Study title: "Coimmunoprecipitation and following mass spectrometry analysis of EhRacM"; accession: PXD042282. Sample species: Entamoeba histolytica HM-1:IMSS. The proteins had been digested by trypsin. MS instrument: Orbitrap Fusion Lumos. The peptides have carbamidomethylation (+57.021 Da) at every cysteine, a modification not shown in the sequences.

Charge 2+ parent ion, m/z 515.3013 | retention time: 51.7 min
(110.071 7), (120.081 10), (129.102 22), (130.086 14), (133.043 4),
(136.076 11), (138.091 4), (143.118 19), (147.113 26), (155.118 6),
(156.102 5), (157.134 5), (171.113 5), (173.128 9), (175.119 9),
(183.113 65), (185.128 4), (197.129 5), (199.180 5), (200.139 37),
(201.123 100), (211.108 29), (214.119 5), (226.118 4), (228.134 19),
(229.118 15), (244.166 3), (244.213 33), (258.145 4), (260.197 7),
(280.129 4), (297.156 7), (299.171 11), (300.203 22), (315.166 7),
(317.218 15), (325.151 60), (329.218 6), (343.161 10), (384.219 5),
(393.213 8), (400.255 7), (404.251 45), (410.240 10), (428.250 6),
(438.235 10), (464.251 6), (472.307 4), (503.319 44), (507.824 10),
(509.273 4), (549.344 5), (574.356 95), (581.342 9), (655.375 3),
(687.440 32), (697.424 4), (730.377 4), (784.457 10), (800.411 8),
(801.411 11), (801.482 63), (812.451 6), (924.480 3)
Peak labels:
- 147.113: y1
- 260.197: y2
- 317.218: y3
- 404.251: y4
- 503.319: y5
- 574.356: y6
- 687.440: y7
- 801.482: y8
- 229.118: b2
- 343.161: b3
- 129.102: y1-H2O
- 130.086: y1-NH3
- 784.457: y8-NH3
- 211.108: b2-H2O
- 325.151: b3-H2O
- 438.235: b4-H2O
- 509.273: b5-H2O
- 201.123: a2
- 315.166: a3
- 143.118: AV-CO internal
- 157.134: LA-CO internal
- 171.113: AV internal
- 185.128: LA internal
- 200.139: NL-CO internal
- 214.119: VN internal
- 228.134: NL internal
- 258.145: AVS internal
- 299.171: NLA internal
Ranking:
1. EVNLAVSGIK [99%]
Modifications: none
Chemical formula: C45H80N12O15
Mass error: +1.4 ppm
Backbone bonds with an ion: 8 of 9
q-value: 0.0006
Observed mass: 1028.588 Da